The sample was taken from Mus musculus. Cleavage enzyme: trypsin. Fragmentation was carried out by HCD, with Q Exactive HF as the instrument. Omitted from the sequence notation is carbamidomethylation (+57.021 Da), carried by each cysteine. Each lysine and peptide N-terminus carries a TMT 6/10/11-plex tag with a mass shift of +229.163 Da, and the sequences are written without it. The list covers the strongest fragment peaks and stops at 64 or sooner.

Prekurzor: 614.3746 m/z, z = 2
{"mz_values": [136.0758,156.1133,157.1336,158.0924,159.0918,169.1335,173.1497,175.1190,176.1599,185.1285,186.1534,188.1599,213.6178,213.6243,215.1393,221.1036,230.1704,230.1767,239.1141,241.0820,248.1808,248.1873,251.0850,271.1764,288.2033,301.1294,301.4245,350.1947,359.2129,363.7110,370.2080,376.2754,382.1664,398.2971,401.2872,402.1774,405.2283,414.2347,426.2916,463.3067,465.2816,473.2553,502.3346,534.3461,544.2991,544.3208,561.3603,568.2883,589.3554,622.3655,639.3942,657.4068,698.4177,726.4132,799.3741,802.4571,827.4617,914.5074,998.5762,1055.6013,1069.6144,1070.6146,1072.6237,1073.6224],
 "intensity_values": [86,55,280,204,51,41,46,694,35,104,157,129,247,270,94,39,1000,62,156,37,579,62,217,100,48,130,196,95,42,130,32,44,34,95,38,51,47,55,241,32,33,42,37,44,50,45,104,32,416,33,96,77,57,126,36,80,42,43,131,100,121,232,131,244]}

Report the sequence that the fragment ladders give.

Precursor m/z = 614.3746, charge = 2+, neutral mass = 1226.735 Da.

y series, reading in from the C-terminus, initial value water plus a proton (19.018):
y1 175.1190: +156.1012 = R
y2 288.2033: +113.0843 = L/I
y3 401.2872: +113.0839 = L/I
y4 502.3346: +101.0474 = T
y5 639.3942: +137.0596 = H
y6 802.4571: +163.0629 = Y
Delta (MH+ - last y): 425.28 = possibly P + V, after taking off the terminal +229.16

b series, read from the N-terminus, starting from a proton (1.007):
b2 426.2916: +425.2843 = possibly P + V, after taking off the terminal +229.16
b3 589.3554: +163.0638 = Y
b4 726.4132: +137.0578 = H
b5 827.4617: +101.0485 = T
Step from the last b ion to MH+ less water: 382.27 = residues not identified by this step

Result: [425.2843]YHTLLR, incomplete where a mass is shown. L stands for leucine or isoleucine, which have the same mass.

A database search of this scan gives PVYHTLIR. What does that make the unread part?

Gap 425.2843 -> (+229.16)-PV (425.284)
Total: 1226.734 Da calculated, 1226.735 Da from the precursor.

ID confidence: 99%
Ion assignments:
136.0758  Imm-Y
158.0924  y1-NH3
175.1190  y1
230.1704  whole tag
271.1764  y2-NH3
288.2033  y2
363.7110  b4++
398.2971  a2
401.2872  y3
402.1774  internal-YHT
405.2283  b5-H2O++
414.2347  b5++
426.2916  b2
465.2816  internal-HTLI
502.3346  y4
561.3603  a3
589.3554  b3
622.3655  y5-NH3
639.3942  y5
698.4177  a4
726.4132  b4
802.4571  y6
827.4617  b5